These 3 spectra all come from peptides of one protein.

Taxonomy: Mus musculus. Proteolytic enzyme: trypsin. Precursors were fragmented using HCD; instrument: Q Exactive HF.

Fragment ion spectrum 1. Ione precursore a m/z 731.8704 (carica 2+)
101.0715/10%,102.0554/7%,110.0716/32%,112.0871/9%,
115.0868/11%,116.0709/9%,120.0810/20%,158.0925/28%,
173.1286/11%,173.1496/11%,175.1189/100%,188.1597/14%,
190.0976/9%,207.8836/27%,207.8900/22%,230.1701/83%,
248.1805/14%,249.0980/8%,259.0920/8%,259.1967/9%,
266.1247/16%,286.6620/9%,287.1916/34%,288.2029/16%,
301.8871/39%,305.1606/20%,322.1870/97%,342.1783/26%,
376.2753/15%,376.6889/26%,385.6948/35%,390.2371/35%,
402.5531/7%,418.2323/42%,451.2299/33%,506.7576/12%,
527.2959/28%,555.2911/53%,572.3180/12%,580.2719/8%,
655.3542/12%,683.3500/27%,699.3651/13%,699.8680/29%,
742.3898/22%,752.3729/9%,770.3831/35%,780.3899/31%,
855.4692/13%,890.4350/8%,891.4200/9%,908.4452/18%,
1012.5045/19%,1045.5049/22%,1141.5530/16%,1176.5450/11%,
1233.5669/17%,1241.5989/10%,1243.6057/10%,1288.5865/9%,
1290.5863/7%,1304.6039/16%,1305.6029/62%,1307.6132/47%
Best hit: [+229.1629]-GMHQSIEEFR, probability 99%
Assigned peaks:
101.0715: Imm-Q
102.0554: Imm-E
110.0716: Imm-H
112.0871: Imm-R-NH3
120.0810: Imm-F
158.0925: y1-NH3
175.1189: y1
230.1701: cleaved tag
259.0920: EE internal
259.1967: a1
266.1247: HQ internal
287.1916: b1
305.1606: y2-NH3
322.1870: y2
376.6889: b5-H2O++
385.6948: b5++
390.2371: a2
418.2323: b2
451.2299: y3
506.7576: b7++
527.2959: a3
555.2911: b3
580.2719: y4
655.3542: a4
683.3500: b4
742.3898: a5
752.3729: b5-H2O
770.3831: b5
780.3899: y6
890.4350: y7-H2O
891.4200: y7-NH3
908.4452: y7
1012.5045: b7
1045.5049: y8
1141.5530: b8
1176.5450: y9

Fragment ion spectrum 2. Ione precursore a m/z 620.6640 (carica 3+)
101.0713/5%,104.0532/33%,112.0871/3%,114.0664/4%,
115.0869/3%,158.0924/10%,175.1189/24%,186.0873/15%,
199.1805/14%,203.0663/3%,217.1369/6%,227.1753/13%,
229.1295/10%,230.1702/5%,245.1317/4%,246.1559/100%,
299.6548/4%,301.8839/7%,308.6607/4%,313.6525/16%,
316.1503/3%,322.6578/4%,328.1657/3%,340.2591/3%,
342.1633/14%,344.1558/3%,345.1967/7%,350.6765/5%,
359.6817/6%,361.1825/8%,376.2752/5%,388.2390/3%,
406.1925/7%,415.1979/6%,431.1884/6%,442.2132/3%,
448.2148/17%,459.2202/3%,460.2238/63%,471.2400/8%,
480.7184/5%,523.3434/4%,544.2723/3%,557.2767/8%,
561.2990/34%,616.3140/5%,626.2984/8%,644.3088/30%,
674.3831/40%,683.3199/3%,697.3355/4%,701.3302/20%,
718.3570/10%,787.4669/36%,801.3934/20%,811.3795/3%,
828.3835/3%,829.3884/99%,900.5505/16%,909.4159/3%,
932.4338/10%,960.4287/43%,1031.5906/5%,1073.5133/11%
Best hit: [+229.1629]-DDPSGQMLLLLSDAR, probability 99%
Assigned peaks:
101.0713: Imm-Q
104.0532: Imm-M
112.0871: Imm-R-NH3
158.0924: y1-NH3
175.1189: y1
186.0873: GQ internal
199.1805: LL-CO internal
203.0663: SD internal
217.1369: ML-CO internal
227.1753: LL internal
229.1295: y2-NH3
230.1702: cleaved tag
245.1317: ML internal
246.1559: y2
316.1503: LSD internal
340.2591: LLL internal
344.1558: y3-NH3
345.1967: b1
361.1825: y3
431.1884: y4-NH3
442.2132: b2-H2O
448.2148: y4
460.2238: b2
544.2723: y5-NH3
557.2767: b3
561.2990: y5
616.3140: a4
626.2984: b4-H2O
644.3088: b4
674.3831: y6
683.3199: b5-H2O
701.3302: b5
787.4669: y7
801.3934: a6
811.3795: b6-H2O
829.3884: b6
900.5505: y8
932.4338: a7
960.4287: b7
1031.5906: y9
1073.5133: b8

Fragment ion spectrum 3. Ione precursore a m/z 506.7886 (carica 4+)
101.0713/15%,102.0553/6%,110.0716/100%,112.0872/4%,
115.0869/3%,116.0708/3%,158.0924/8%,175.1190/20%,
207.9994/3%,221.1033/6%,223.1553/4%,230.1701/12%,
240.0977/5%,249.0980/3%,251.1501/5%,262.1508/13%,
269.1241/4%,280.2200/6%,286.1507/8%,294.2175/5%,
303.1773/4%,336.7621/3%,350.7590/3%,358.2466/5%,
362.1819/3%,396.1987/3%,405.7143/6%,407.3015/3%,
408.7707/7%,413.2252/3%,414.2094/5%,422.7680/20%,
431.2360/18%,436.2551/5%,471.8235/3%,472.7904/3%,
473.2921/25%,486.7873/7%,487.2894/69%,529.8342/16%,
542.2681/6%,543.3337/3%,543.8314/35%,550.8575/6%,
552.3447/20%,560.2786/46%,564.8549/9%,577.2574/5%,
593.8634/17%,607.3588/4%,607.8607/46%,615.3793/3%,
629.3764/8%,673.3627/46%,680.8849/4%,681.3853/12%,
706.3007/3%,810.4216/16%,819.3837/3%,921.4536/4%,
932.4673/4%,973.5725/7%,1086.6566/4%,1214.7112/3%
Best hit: [+229.1629]-K[+229.1629]QEELQHLEQQR, probability 99%
Assigned peaks:
101.0713: Imm-Q
102.0553: Imm-E
110.0716: Imm-H
112.0872: Imm-R-NH3
158.0924: y1-NH3
175.1190: y1
223.1553: HL-CO internal
230.1701: cleaved tag
251.1501: HL internal
286.1507: y2-NH3
294.2175: b1++
303.1773: y2
358.2466: b2++
405.7143: y6++
413.2252: y3-H2O
414.2094: y3-NH3
422.7680: b3++
431.2360: y3
487.2894: b4++
542.2681: y4-H2O
543.8314: b5++
560.2786: y4
607.8607: b6++
673.3627: y5
810.4216: y6
921.4536: y7-NH3
973.5725: b4
1086.6566: b5
1214.7112: b6
Likely co-fragmented peptide: [+229.1629]-K[+229.1629]LLEGEESR/3 at m/z 506.97, with y2 262.1508, y5 577.2574, y6 706.3007, y7 819.3837, y8 932.4673

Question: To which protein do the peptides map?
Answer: Plectin (Plec, Q9QXS1).